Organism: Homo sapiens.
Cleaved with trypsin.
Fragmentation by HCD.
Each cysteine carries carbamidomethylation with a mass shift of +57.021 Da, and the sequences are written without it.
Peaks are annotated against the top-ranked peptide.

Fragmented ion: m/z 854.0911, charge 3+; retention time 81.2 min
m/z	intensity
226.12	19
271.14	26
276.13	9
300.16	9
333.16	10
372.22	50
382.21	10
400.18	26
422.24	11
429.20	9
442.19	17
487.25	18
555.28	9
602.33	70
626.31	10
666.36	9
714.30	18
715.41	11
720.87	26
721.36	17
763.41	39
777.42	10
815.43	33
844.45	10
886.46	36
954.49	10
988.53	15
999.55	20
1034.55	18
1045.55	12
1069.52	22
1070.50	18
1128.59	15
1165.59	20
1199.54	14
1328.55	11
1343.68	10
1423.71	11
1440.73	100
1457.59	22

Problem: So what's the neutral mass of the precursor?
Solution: The m/z less the proton mass (1.00728), all multiplied by 3, is 2559.251 Da.

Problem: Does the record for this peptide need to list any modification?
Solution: Yep: carbamylation on the N-terminus.

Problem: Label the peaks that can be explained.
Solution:
226.12  int. PQ
271.14  b2
276.13  int. FQ
333.16  int. GFQ
372.22  y3
400.18  b3
442.19  int. PSQE
487.25  y4
555.28  int. PSQEL
626.31  int. PSQELA
714.30  b7-H2O
720.87  y13(2+)
777.42  y14(2+)
815.43  y7
886.46  y8
999.55  y9
1128.59  y10
1343.68  y12
1423.71  y13-NH3
1440.73  y13

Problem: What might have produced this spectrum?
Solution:
1) [Carbamyl]-NLESSTGFQIPSQELASQIDPQK | 99%
Probable co-eluting peptide: ALDELMDGDIIVFQK (2+, m/z 853.94): b3 300.16, y3 422.24, b4 429.20, y9 1034.55, y10 1165.59